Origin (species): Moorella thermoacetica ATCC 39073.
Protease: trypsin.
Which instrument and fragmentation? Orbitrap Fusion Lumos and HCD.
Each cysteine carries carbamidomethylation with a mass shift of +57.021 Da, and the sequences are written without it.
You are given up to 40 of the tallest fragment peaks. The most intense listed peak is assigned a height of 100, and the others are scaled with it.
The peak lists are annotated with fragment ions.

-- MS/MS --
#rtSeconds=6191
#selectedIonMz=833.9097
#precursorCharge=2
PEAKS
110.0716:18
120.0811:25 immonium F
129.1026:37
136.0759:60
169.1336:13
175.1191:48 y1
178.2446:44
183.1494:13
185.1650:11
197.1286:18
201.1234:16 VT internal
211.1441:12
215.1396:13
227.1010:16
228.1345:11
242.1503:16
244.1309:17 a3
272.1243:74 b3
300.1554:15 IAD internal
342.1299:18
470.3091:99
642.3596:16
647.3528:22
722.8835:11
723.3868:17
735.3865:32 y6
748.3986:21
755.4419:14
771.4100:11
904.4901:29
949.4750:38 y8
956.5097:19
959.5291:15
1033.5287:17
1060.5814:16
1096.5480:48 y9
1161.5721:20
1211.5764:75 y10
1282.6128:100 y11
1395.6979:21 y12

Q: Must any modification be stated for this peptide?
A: No, there is none to report.

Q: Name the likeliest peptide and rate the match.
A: {"DGVIADFDVTQSMLR": "confident, 99%"}

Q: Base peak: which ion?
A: The peak at m/z 1282.6128 comes from y11, that is, the last 11 residues (ADFDVTQSMLR), charge 1+.

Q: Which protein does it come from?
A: Cell shape-determining protein MreB (mreB, Q2RL22), residues 68 to 82; it is shared, with other genes numbering 2.

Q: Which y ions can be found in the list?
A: y1, y6, y8, y9, y10, y11 and y12.

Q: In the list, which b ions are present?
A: b3.